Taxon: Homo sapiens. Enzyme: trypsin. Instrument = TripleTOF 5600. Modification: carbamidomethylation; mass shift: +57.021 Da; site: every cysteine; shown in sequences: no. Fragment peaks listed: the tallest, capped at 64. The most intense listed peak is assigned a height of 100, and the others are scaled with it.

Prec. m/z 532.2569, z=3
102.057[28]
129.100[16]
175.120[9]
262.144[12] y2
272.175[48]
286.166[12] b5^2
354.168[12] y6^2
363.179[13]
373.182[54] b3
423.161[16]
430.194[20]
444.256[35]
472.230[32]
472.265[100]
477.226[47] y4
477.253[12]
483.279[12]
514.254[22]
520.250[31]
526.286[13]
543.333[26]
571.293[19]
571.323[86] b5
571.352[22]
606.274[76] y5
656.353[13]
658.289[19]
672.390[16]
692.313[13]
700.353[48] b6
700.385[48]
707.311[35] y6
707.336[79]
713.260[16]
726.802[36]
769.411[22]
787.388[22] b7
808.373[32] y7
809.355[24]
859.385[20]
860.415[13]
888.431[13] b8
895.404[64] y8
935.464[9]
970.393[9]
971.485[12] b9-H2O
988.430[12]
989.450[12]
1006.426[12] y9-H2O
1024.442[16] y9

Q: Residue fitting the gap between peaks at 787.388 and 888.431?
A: Difference 101.043, in line with threonine (T) (residue mass 101.048).

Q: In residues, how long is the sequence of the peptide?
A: 14 residues long.

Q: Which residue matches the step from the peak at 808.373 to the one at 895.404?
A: The peaks are 87.031 apart, matching serine (S) with residue mass 87.032.

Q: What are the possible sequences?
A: RSEVVESTTESQDK (confident)

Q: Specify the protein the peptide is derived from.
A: Telomere-associated protein RIF1 (RIF1, Q5UIP0), residues 1421 to 1434.